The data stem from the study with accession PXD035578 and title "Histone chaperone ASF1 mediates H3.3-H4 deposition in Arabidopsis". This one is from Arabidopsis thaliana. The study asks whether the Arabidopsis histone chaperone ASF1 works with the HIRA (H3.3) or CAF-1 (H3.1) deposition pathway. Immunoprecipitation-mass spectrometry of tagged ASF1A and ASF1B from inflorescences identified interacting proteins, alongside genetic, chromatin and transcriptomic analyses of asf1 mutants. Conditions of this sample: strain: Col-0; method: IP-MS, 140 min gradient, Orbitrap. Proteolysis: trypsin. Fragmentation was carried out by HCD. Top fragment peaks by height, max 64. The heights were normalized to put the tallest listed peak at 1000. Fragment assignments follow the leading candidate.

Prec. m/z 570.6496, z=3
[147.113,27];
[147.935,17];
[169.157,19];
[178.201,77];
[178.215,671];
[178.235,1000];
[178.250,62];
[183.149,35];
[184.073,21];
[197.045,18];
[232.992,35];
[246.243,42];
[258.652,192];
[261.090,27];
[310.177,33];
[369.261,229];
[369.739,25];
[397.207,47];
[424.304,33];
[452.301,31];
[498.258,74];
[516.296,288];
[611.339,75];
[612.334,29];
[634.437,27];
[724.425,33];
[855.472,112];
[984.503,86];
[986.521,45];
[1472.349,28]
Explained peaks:
y(1) +K	147.113
y(2) +Y	310.177
y(3) +S	397.207
y(4) +T	498.258
y(5) +L	611.339
y(6) +I	724.425
y(8) +EM	984.503
b(3) +RVI	369.261
b(4) +M[Oxidation]	516.296
b(4)^2	258.652
b(7) +PLE	855.472
b(8) +M	986.521
b(4)-CH4SO	452.301
Leading candidate: RVIM[Oxidation]PLEMILTSYK (99%)
Theoretical neutral mass: 1708.9256 Da | Explained intensity: 37% | Cleavages seen: 10 of 13 | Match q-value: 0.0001 | Observed mass: 1708.927 Da | Stretches of unproven order: R1-I3, P5-L6